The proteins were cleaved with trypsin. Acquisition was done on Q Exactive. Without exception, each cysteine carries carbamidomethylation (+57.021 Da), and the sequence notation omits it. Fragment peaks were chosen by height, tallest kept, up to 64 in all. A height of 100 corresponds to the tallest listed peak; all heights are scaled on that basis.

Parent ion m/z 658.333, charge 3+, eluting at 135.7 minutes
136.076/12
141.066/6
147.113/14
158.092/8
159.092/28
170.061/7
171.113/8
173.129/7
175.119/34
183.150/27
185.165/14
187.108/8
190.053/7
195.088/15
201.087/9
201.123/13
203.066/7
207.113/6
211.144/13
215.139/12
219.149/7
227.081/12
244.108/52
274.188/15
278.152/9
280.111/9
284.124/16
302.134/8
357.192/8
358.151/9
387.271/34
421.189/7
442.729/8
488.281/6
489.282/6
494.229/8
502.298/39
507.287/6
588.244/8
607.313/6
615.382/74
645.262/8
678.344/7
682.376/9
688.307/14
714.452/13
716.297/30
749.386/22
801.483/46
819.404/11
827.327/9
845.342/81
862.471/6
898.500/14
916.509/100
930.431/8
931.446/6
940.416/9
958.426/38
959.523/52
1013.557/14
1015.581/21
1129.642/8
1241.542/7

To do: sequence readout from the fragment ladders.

Precursor (3+) at m/z 658.333: neutral mass 1971.977 Da.

y-ion ladder, read starting at the C-terminus, from H2O plus a proton (19.018):
y1 175.119: +156.101 = R
y2 274.188: +99.069 = V
y3 387.271: +113.083 = L/I
y4 502.298: +115.027 = D
y5 615.382: +113.084 = L/I
y6 714.452: +99.070 = V
y7 801.483: +87.031 = S
y8 916.509: +115.026 = D
y9 1015.581: +99.072 = V
Last y ion to whole peptide (MH+): 957.40 = a gap, left open

b fragments, read from the N-terminus, starting with one proton (1.007):
b2 195.088: +194.081 = a gap consistent with G + H
b3 358.151: +163.063 = Y
b5 588.244: +230.093 = a gap consistent with E + T, or M + V
b6 645.262: +57.018 = G
b7 716.297: +71.035 = A
b8 845.342: +129.045 = E
b9 958.426: +113.084 = L/I

These singly charged ions give only part of the sequence: [gap 194.081]Y[gap 230.093]GAELVDSVLDLVR. L stands for leucine or isoleucine, which have the same mass.

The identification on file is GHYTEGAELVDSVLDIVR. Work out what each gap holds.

Gap 194.081 -> GH (194.080)
Gap 230.093 -> TE (230.090)
Whole peptide: calculated 1971.990 Da, measured 1971.977.

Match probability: 90%
Identified fragments:
mz,ion
136.076,immonium Y
158.092,y1-NH3
175.119,y1
187.108,SV internal
195.088,b2
201.087,AE internal
203.066,DS internal
274.188,y2
284.124,VDS-H2O internal
302.134,VDS internal
358.151,b3
387.271,y3
502.298,y4
588.244,b5
615.382,y5
645.262,b6
688.307,a7
714.452,y6
716.297,b7
749.386,y14-NH3²⁺
801.483,y7
827.327,b8-H2O
845.342,b8
898.500,y8-H2O
916.509,y8
930.431,a9
940.416,b9-H2O
958.426,b9
1015.581,y9
1241.542,b12-H2O